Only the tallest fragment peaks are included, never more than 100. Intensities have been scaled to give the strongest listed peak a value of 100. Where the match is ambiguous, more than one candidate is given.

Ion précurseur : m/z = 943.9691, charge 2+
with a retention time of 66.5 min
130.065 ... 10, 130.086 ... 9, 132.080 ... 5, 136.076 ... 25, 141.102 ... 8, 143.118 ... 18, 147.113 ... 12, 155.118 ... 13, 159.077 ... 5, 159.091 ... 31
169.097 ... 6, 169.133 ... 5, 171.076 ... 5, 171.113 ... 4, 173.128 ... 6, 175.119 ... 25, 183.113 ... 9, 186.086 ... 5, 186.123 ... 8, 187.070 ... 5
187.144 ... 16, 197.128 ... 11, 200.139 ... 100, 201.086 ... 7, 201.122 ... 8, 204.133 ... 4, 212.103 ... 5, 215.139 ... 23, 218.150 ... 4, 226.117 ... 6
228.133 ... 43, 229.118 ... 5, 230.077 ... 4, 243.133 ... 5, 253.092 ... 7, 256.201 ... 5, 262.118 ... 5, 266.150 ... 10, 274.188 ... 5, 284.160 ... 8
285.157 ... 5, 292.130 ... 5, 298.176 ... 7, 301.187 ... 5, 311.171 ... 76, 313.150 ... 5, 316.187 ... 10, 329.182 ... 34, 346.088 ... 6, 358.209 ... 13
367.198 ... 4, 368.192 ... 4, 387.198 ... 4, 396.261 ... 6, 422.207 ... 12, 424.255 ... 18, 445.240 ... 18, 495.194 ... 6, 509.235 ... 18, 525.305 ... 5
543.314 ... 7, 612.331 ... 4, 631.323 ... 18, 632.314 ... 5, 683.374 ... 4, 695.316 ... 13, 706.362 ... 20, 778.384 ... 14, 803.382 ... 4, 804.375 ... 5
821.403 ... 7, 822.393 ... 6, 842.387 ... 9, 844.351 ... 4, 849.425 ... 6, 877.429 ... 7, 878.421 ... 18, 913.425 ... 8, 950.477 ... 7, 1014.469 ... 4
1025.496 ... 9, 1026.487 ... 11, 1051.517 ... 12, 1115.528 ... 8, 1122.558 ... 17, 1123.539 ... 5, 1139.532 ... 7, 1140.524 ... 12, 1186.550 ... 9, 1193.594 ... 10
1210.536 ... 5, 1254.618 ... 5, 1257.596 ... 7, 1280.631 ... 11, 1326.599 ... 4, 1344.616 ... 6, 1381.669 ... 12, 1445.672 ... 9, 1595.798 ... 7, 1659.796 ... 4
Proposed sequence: (+57.02)-GITITSAATTAFWSGM(+15.99)AK
Confidence: 70%
Other candidates: none of these (30%)
Observed mass: 1885.924 Da
Assignments: 200.139 (a(2)), 311.171 (b(3)-H2O), 228.133 (b(2)), 329.182 (b(3)), 159.091 (immonium W), 215.139 (internal IT), 424.255 (b(4)-H2O), 878.421 (y(17)-NH3++), 509.235 (y(5)), 445.240 (y(5)-CH4SO), 631.323 (y(6)-CH4SO), 1122.558 (y(11)-CH4SO), 187.144 (internal IT-CO), 778.384 (y(7)-CH4SO), 358.209 (y(4)-CH4SO), 695.316 (y(6)), 1051.517 (y(10)-CH4SO), 1381.669 (y(14)-CH4SO), 147.113 (y(1)), 422.207 (y(4)), 1280.631 (y(13)-CH4SO), 197.128 (internal IT-H2O), 316.187 (internal TIT), 1193.594 (y(12)-CH4SO), 1445.672 (y(14)), 842.387 (y(7)), 1186.550 (y(11)), 130.086 (y(1)-NH3), 1115.528 (y(10)), 913.425 (y(8)), 201.122 (y(2)-NH3), 950.477 (y(9)-CH4SO), 821.403 (y(16)-H2O++), 298.176 (internal TIT-H2O), 543.314 (b(5)), 1595.798 (y(16)-CH4SO), 1257.596 (y(12)), 849.425 (y(8)-CH4SO), 1344.616 (y(13)), 159.077 (internal SA), 301.187 (a(3)), 525.305 (b(5)-H2O), 1659.796 (y(16)), 1014.469 (y(9)), 1326.599 (y(13)-H2O), 683.374 (b(7)-H2O), 218.150 (y(2)), 612.331 (b(6)-H2O)

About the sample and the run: Species sampled: Escherichia coli. Peptides were produced with trypsin as the protease. Run on Q Exactive, fragmented with HCD.